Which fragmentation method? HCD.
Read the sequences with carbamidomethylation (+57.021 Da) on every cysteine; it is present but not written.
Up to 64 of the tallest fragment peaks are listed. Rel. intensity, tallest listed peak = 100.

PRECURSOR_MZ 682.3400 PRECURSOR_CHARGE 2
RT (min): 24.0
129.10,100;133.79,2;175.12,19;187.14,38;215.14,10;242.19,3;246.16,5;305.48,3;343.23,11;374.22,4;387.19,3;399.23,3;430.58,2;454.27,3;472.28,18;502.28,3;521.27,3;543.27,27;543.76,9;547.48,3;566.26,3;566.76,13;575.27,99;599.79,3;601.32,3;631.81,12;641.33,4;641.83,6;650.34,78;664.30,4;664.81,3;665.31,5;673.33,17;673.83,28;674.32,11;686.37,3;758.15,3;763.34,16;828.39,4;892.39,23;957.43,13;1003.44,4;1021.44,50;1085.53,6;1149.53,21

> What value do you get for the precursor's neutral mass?
It comes to 1362.665 Da, via (m/z − 1.00728) × 2.

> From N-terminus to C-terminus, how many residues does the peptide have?
11 residues.

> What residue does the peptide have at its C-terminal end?
Arginine (R)

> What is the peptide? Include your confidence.
TLKEENM(+15.99)QQAR, 99%

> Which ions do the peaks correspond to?
y1 at 175.12, a2 at 187.14, b2 at 215.14, LK internal at 242.19, y2 at 246.16, b3 at 343.23, y3 at 374.22, b4-H2O at 454.27, b4 at 472.28, y4 at 502.28, y9-CH4SO++ at 543.27, y9-NH3++ at 566.76, y9++ at 575.27, b5 at 601.32, y10++ at 631.81, precursor-CH4SO++ at 650.34, precursor-H2O++ at 673.33, precursor-H2O++ M+1 at 673.83, y6 at 763.34, y7-CH4SO at 828.39, y7 at 892.39, y8-CH4SO at 957.43, y8 at 1021.44, y9-CH4SO at 1085.53, y9 at 1149.53